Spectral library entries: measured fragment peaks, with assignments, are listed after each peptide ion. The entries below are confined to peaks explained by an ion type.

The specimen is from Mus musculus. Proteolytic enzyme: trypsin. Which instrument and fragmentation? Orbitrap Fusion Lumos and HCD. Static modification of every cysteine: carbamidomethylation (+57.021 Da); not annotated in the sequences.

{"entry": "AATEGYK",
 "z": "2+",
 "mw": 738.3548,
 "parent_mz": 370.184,
 "peak_list": [[129.104, 92.1, "y1-H2O"], [130.088, 50.1, "y1-NH3"], [136.077, 100.0, "Y immonium"], [143.084, 31.8, "b2"], [147.115, 68.7, "y1"], [310.180, 21.8, "y2"], [367.204, 69.3, "y3"], [478.237, 22.6, "y4-H2O"], [496.240, 25.2, "y4"], [597.289, 57.2, "y5"], [650.316, 16.1, "y6-H2O"], [668.340, 27.4, "y6"]]}
Chance of being right: 0.99

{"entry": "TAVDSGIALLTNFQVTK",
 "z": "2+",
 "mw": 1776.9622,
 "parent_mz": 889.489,
 "peak_list": [[129.102, 5.8, "y1-H2O"], [145.097, 25.3, "a2"], [147.113, 6.3, "y1"], [173.092, 56.9, "b2"], [215.102, 7.6, "internal VD"], [216.099, 5.1, "internal TN"], [248.160, 16.0, "y2"], [258.145, 6.0, "internal SGI"], [272.161, 9.9, "b3"], [276.134, 5.5, "internal FQ"], [302.135, 4.9, "internal VDS"], [329.183, 10.6, "internal LTN"], [347.228, 11.9, "y3"], [363.168, 5.6, "internal TNF"], [373.172, 9.2, "internal AVDS"], [387.187, 12.3, "b4"], [390.177, 8.2, "internal NFQ"], [442.263, 5.5, "internal LLTN"], [458.259, 8.4, "y4-NH3"], [474.211, 5.5, "b5"], [475.288, 16.7, "y4"], [476.253, 5.6, "internal LTNF"], [491.224, 8.6, "internal TNFQ"], [513.236, 15.3, "b6-H2O"], [531.243, 15.3, "b6"], [622.357, 18.8, "y5"], [626.321, 7.0, "b7-H2O"], [644.326, 9.9, "b7"], [697.354, 9.5, "b8-H2O"], [715.362, 11.6, "b8"], [736.399, 23.8, "y6"], [828.440, 6.1, "b9"], [837.445, 56.0, "y7"], [950.528, 55.6, "y8"], [1063.609, 55.0, "y9"], [1117.614, 5.9, "y10-NH3"], [1134.645, 100.0, "y10"], [1247.724, 17.5, "y11"], [1304.748, 26.4, "y12"], [1391.771, 20.6, "y13"], [1506.798, 29.3, "y14"]]}
Chance of being right: 0.99

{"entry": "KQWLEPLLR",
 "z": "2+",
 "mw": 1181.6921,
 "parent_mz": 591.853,
 "peak_list": [[159.091, 9.0, "W immonium"], [175.118, 14.3, "y1"], [227.102, 4.5, "internal EP"], [239.150, 12.3, "b2-H2O"], [240.134, 12.3, "b2-NH3"], [257.161, 6.3, "b2"], [429.215, 2.9, "internal WLE"], [443.240, 4.2, "b3"], [481.314, 6.6, "y4-NH3"], [498.342, 37.2, "y4"], [518.803, 10.8, "y8-H2O^2"], [583.342, 6.7, "precursor-NH3^2"], [627.385, 18.8, "y5"], [685.362, 2.9, "b5"], [740.469, 33.5, "y6"], [926.549, 100.0, "y7"], [1037.584, 12.8, "y8-NH3"], [1054.610, 39.8, "y8"]]}
Chance of being right: 0.99

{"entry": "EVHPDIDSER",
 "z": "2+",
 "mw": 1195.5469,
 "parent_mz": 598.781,
 "peak_list": [[158.092, 1.3, "y1-NH3"], [175.119, 9.1, "y1"], [185.092, 1.0, "internal PD-CO"], [201.124, 6.6, "a2"], [213.087, 4.6, "internal PD"], [229.119, 1.0, "b2"], [235.119, 3.3, "internal HP"], [237.135, 3.2, "internal VH"], [326.171, 1.4, "internal PDI"], [348.168, 16.0, "b3-H2O"], [366.179, 19.8, "b3"], [374.170, 1.2, "y3-NH3"], [391.195, 17.8, "y3"], [416.198, 5.9, "y7^2"], [441.200, 3.4, "internal PDID"], [475.722, 9.7, "y8-H2O^2"], [484.728, 10.6, "y8^2"], [489.196, 1.2, "y4-NH3"], [506.224, 3.4, "y4"], [560.247, 1.9, "b5-H2O"], [578.260, 1.1, "b5"], [589.779, 4.6, "precursor-H2O^2"], [619.306, 24.0, "y5"], [717.309, 2.8, "y6-NH3"], [734.334, 10.7, "y6"], [813.377, 2.2, "y7-H2O"], [814.360, 3.8, "y7-NH3"], [831.386, 100.0, "y7"], [968.443, 5.1, "y8"]]}
Chance of being right: 0.99

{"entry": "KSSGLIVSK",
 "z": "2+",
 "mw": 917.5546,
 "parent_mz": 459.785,
 "peak_list": [[129.102, 100.0, "y1-H2O"], [130.086, 29.3, "y1-NH3"], [147.113, 47.9, "y1"], [199.110, 6.3, "b2-NH3"], [216.135, 15.3, "b2"], [232.094, 5.2, "internal SSG"], [234.145, 50.8, "y2"], [258.146, 13.5, "internal SGL"], [315.203, 6.1, "y3-H2O"], [333.213, 23.8, "y3"], [371.230, 13.8, "internal SGLI"], [446.297, 10.4, "y4"], [451.263, 6.0, "precursor-NH3^2"], [456.245, 9.9, "b5-NH3"], [473.278, 21.4, "b5"], [558.359, 10.8, "a6"], [568.350, 5.3, "b6-H2O"], [569.328, 6.8, "b6-NH3"], [586.359, 19.4, "b6"], [616.396, 6.2, "y6"], [685.422, 8.1, "b7"], [703.434, 14.1, "y7"], [772.446, 7.5, "b8"], [790.466, 40.0, "y8"]]}
Chance of being right: 0.99